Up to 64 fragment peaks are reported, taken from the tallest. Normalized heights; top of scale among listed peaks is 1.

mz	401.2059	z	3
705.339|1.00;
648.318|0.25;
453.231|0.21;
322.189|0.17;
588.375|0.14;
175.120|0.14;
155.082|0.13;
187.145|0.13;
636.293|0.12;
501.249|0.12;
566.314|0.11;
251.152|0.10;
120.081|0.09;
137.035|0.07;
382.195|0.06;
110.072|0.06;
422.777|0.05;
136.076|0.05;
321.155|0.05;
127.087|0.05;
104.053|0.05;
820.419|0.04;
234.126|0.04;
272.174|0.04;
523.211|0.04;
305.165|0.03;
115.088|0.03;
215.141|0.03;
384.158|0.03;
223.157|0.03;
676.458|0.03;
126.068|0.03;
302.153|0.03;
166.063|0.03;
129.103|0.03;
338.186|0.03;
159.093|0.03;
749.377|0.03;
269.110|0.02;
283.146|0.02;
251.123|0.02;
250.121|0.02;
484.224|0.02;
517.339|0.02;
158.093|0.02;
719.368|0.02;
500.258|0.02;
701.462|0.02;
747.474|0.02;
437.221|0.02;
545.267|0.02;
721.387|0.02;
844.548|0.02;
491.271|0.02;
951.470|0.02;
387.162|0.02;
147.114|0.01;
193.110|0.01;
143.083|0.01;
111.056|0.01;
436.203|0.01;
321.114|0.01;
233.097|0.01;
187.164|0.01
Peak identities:
y1 +R: 175.12
y2 +F: 322.19
y3 +M: 453.23
y4 +I: 566.31
y7 +M(ox)TH: 951.47
b2 +LH: 251.15
b4(2+) +M(ox)T: 250.12
b5 +H: 636.29
b6 +I: 749.38
y1-NH3: 158.09
y2-NH3: 305.17
y3-NH3: 436.20
a2: 223.16
a6: 721.39
int HIM: 382.20
int HM(ox)TH: 523.21
M immonium: 104.05
H immonium: 110.07
F immonium: 120.08
Putative peptide: LHM(ox)THIMFR, 65%; alternatively LHMTH(ox)IMFR, 35%
Precursor neutral mass: 1200.596 Da

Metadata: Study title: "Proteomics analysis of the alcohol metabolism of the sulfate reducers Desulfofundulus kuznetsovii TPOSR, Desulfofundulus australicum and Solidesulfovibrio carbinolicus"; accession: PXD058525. Sample details: material: cells; genotype: wild type; treatment: electron donor: methanol; dose: 20 mM; medium: sulfate basal medium with cobalt and vitamin B12; time: mid-exponential phase. The protein sample was treated with trypsin for digestion. MS instrument: Orbitrap Exploris 480 | fragmentation: HCD.